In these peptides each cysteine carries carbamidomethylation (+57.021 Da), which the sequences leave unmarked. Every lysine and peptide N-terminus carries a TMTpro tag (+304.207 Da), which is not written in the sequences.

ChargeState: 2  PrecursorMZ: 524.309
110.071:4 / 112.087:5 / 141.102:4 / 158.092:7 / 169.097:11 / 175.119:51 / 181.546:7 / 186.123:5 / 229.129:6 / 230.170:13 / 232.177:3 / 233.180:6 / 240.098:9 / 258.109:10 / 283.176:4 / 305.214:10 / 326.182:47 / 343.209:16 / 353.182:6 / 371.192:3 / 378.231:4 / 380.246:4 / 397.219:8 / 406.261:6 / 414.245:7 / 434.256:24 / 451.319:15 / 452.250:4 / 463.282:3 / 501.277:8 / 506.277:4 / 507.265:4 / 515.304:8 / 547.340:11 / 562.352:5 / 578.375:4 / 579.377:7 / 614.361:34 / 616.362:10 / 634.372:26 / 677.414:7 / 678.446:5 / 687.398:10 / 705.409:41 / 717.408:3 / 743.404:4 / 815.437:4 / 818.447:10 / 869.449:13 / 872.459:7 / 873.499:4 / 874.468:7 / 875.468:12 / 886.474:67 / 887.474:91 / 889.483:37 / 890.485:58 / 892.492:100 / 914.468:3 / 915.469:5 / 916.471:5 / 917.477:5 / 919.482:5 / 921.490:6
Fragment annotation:
m/z 175.119: y1+
m/z 326.182: y3-NH3+
m/z 705.409: b4+
m/z 614.361: y6+
m/z 634.372: b3+
m/z 434.256: b1+
m/z 343.209: y3+
m/z 547.340: b2+
m/z 305.214: tag ion
m/z 687.398: b4-H2O+
m/z 616.362: b3-H2O+
m/z 515.304: precursor-H2O++
m/z 397.219: y4-NH3+
m/z 501.277: y5+
m/z 158.092: y1-NH3+
m/z 414.245: y4+
m/z 677.414: a4+
m/z 229.129: y2-NH3+
m/z 406.261: a1+
m/z 112.087: Imm-R-NH3
m/z 873.499: b6+
Possible identities: {"ELSAPAR": 0.99}
Modified residues: only the fixed ones
Monoisotopic mass: 1046.6045 Da
Source protein: Iron-sulfur cluster assembly enzyme ISCU (Iscu, Q9D7P6)
Location: 28-34
Protein's organism: Mus musculus

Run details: Species of origin: Mus musculus. The sample: material: cerebellum; tmt mix: wild type and Fmr1 knockout. The digest was prepared with trypsin. Precursors were fragmented using HCD; instrument: Orbitrap Eclipse.